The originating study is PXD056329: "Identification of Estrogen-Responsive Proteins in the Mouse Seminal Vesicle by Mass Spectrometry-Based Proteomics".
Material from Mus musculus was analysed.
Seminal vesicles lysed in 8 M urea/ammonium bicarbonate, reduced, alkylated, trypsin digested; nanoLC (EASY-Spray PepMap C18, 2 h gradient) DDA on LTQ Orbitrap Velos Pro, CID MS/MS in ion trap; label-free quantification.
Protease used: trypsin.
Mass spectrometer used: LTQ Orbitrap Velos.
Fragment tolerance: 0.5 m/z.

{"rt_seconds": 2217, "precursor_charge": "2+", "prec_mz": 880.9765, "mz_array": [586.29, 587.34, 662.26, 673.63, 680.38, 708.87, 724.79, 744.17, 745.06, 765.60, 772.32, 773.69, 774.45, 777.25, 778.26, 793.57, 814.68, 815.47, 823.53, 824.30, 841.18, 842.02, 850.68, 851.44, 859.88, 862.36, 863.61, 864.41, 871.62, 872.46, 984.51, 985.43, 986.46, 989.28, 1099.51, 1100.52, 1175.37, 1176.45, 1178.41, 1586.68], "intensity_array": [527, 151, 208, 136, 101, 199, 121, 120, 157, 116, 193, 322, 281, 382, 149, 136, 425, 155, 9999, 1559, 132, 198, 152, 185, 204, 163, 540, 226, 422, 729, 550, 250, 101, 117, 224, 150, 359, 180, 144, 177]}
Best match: DVGPHRDLVGELGAAVR 0.99
Modifications: none
Molecular formula: C75H125N25O24
Monoisotopic mass: 1759.9329 Da
Matched intensity: 64%
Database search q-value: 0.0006
Taxon: Mus musculus
Fragment annotation: y6 (586.29) | y6 iso1 (587.34) | b6 (662.26) | b7 (777.25) | b7 iso1 (778.26) | y16^2 (823.53) | y10 (984.51) | y10 iso1 (985.43) | y11 (1099.51) | y11 iso1 (1100.52) | b11 (1175.37) | b11 iso1 (1176.45)